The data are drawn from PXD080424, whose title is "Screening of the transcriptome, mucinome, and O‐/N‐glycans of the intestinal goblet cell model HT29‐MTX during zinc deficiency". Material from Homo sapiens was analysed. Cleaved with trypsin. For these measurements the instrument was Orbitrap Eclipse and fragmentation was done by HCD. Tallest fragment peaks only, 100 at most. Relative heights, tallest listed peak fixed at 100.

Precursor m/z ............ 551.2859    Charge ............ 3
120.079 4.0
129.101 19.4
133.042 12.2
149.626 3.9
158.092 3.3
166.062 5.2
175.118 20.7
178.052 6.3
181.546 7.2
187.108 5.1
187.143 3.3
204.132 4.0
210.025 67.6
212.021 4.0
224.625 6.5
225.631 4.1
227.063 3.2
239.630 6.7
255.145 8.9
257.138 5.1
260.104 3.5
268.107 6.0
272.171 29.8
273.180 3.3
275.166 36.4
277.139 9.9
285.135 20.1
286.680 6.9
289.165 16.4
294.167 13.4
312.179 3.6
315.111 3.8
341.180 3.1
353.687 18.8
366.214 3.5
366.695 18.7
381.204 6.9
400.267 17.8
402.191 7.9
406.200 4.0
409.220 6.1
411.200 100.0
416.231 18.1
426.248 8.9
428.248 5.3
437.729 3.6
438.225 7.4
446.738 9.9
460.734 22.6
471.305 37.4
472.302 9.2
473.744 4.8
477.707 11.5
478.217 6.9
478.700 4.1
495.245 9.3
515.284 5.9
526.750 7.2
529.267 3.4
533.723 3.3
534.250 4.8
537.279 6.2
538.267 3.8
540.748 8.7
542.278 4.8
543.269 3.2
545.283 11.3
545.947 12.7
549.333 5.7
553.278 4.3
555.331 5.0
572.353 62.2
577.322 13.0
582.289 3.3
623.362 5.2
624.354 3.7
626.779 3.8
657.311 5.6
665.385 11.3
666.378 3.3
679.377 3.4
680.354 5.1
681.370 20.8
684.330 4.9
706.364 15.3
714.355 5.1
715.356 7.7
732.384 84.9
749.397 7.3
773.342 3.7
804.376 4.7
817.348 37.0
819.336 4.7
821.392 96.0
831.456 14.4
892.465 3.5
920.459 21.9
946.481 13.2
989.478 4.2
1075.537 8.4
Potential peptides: {"HRSPVEDVC[Carbamidomethyl]TAKPR": "99%"}
Modifications: carbamidomethylation on C9
Monoisotopic mass: 1650.8260 Da
Mass error: +6.0 ppm
Share of listed intensity explained: 59%
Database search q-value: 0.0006
Specificity: one end was not made by the enzyme
Matched peaks:
b7++	411.20
b7+	821.39
y6+	732.38
y5+	572.35
y4+	471.31
y2+	272.17
b8++	460.73
b8+	920.46
y1+	175.12
b6++	353.69
y6++	366.70
y7++	416.23
y3+	400.27
b5++	289.17
b6+	706.36
y7+	831.46
b2+	294.17
y8+	946.48
b5+	577.32
C(cam) immonium	133.04
prec-H2O+++	545.28
b2-NH3+	277.14
y2-NH3+	255.15
b9++	540.75
b7-H2O++	402.19
y6-NH3+	715.36
y5++	286.68
b3+	381.20
b4++	239.63
y5-NH3+	555.33
y8++	473.74
y9++	538.27
a8+	892.47
y1-NH3+	158.09